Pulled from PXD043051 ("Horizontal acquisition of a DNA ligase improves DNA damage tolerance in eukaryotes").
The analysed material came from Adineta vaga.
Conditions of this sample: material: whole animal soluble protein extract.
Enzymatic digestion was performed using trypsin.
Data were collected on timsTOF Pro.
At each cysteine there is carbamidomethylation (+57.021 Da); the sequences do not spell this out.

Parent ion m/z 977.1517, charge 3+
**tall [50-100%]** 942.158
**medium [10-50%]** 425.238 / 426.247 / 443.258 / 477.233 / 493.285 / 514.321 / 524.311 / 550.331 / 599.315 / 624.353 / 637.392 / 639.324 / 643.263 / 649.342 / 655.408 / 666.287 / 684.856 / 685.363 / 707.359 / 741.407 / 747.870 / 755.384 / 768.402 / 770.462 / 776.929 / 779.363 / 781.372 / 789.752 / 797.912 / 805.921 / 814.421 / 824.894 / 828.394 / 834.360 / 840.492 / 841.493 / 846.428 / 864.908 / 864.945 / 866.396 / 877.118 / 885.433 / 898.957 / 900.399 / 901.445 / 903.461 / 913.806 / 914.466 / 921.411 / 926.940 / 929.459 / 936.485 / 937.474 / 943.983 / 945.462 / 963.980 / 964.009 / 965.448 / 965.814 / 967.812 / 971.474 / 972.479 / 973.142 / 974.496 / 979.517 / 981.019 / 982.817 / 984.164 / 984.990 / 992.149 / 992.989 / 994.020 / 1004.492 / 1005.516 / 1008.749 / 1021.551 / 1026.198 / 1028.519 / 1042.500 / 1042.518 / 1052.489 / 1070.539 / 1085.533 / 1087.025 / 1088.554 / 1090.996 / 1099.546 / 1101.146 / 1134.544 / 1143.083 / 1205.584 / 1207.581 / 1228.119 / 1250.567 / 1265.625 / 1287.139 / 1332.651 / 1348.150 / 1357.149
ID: RAELEKEELQAALEDAESALEQEEAK (prob. 90%)
Molecular formula: C122H201N33O50
Explained intensity: 15%
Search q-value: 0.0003
Measured neutral mass: 2928.433 Da
Stretches of unproven order: R1-E3, L4-E5, K6-A11, D15-A16, S18-A19, L20-K26
Identified fragments: b5 (599.315) | b11 2+ (649.342) | b12 2+ (684.856) | b13 2+ (741.407) | y14 2+ (781.372) | b14 2+ (805.921) | y7-H2O (828.394) | y7 (846.428) | b16 2+ (898.957) | y18-H2O 2+ (963.980) | prec-NH3 3+ (971.474) | y9 (1004.492) | b19 2+ (1042.518) | y23 2+ (1287.139) | b24-NH3 2+ (1348.150)